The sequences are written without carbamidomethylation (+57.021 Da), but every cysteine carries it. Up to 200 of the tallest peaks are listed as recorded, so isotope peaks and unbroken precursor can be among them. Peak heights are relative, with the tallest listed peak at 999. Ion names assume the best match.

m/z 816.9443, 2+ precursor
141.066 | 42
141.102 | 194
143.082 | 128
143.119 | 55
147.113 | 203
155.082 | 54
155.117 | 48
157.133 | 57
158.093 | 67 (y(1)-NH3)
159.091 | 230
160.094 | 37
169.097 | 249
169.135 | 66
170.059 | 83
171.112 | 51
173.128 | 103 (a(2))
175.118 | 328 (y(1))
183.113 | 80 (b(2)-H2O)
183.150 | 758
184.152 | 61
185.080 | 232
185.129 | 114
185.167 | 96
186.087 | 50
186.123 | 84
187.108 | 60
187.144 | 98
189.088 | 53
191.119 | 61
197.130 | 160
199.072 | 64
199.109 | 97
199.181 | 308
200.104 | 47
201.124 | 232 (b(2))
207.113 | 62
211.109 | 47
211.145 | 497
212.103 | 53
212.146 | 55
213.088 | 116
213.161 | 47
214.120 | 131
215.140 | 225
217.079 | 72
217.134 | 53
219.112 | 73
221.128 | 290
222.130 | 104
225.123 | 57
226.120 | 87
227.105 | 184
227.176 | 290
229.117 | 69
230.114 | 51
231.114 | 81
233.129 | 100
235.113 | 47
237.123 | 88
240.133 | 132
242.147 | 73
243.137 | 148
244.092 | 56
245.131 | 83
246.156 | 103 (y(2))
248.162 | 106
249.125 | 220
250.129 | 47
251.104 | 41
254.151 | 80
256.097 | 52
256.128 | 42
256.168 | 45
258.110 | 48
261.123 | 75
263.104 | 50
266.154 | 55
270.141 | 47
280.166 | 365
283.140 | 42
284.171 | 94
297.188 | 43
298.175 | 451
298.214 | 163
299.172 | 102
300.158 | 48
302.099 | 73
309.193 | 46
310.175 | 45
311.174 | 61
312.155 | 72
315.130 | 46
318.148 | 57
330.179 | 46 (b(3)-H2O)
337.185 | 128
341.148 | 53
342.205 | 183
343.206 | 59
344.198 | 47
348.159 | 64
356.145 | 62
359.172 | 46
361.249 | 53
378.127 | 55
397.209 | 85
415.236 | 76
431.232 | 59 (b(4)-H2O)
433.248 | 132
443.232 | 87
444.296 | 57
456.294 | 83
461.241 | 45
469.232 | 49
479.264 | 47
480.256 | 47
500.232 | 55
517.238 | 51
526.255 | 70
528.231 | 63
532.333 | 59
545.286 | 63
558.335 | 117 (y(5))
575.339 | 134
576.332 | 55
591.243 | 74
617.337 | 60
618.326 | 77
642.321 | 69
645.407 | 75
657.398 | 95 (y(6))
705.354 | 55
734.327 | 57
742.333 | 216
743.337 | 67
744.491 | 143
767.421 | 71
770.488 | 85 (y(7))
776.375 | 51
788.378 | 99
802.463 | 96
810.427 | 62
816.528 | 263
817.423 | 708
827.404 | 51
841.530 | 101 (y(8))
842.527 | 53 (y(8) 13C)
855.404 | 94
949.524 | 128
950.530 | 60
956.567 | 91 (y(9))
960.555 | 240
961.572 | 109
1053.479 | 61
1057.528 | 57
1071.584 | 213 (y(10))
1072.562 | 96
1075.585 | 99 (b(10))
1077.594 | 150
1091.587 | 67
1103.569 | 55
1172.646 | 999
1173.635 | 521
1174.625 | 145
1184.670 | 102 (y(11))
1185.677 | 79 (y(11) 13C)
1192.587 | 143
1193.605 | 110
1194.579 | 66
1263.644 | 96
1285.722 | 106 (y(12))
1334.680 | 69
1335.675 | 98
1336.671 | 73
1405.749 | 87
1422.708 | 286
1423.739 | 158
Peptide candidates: {"LSFTLDDALVLQAAR": "90%"}
Molecular formula: C73H121N19O23
Monoisotopic mass: 1631.8883 Da
Error: -8.7 ppm
Bond coverage: 11 of 14
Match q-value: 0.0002
Neutral mass: 1631.874 Da
Order not shown by the fragments: L1-S2, L11-A13

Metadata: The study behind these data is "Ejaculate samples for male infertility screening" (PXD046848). Material from Homo sapiens was analysed. Conditions of this sample: material: whole ejaculate; clinical group: healthy normozoospermic fertile. The peptides result from digestion with trypsin. Which instrument? Q Exactive HF.